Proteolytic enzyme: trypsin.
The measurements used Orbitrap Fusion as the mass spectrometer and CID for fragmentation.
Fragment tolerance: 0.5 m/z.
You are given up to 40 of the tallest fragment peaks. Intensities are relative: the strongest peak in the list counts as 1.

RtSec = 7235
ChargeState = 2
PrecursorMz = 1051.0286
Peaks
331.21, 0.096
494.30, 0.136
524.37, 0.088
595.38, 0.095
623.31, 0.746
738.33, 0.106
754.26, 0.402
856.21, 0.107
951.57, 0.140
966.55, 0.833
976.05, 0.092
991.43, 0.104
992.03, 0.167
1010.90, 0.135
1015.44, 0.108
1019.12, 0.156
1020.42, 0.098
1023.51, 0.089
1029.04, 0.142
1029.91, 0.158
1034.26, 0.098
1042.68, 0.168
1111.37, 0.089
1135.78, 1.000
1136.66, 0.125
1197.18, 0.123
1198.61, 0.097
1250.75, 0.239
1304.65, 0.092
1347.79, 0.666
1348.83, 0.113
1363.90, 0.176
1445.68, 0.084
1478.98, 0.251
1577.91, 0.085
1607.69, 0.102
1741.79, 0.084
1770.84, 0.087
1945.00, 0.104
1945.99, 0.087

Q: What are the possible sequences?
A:
  [+229.1629]-TYEMPDGQVITLGYER: almost certain

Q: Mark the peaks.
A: y4 524.37, y6 738.33, y10 1135.78, y12 1347.79, y13 1478.98, y14 1607.69, y15 1770.84, b1 331.21, b2 494.30, b3 623.31, b4 754.26, b6 966.55, b7 1023.51, b10 1363.90, b12 1577.91, a3 595.38, y11 or b9 1250.75, y10 13C 1136.66, y12 13C 1348.83

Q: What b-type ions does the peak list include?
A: b1, b2, b3, b4, b6, b7, b10 and b12.

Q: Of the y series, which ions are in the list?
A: y4, y6, y10, y12, y13, y14 and y15.

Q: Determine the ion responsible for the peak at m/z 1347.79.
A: The peak at m/z 1347.79 is y12: the last 12 residues (PDGQVITLGYER), charge 1+.